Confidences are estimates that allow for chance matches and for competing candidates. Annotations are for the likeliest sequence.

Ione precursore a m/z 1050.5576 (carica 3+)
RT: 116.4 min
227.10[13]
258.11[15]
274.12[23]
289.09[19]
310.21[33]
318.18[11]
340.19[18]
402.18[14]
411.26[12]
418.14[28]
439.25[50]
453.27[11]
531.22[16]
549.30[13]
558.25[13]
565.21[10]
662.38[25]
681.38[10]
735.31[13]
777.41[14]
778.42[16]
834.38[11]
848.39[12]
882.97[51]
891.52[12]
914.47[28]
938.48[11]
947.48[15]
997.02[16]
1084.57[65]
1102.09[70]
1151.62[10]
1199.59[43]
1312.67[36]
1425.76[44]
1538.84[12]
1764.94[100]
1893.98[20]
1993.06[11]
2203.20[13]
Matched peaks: y5+ = 549.30, y6+ +I = 662.38, y7+ +D = 777.41, y8+ +H = 914.47, y10+ +GI = 1084.57, y11+ +D = 1199.59, y12+ +I = 1312.67, y13+ +L = 1425.76, y14+ +I = 1538.84, y16+ +PE = 1764.94, y16++ = 882.97, y17+ +E = 1893.98, y18+ +V = 1993.06, y18++ = 997.02, y20+ +PI = 2203.20, y20++ = 1102.09, y21++ +V = 1151.62, b2+ +IC(+57.02) = 274.12, b3+ +Q = 402.18, b4+ +E = 531.22, b6+ +FG = 735.31, b7+ +L = 848.39, y17-H2O++ = 938.48, internal EP = 227.10, internal QE = 258.11, internal C(+57.02)Q = 289.09, internal LVP = 310.21, internal FGL = 318.18, internal PEI = 340.19, internal C(+57.02)QE = 418.14, internal PIVE = 439.25, internal PEIL = 453.27, internal C(+57.02)QEF = 565.21, internal PEILID = 681.38
Rank 1: IC(+57.02)QEFGLVPIVEPEILIDGIHDITTTAR - 99%
Modified residues: carbamidomethylation on C2 | Elemental formula: C141H229N35O44S | Bond coverage: 18 of 27 | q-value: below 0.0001 | Observed mass: 3148.651 Da

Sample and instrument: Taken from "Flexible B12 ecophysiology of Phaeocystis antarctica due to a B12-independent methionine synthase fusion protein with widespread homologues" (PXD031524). Source species: Phaeocystis antarctica. Cleavage enzyme: trypsin. Acquisition instrument: Q Exactive.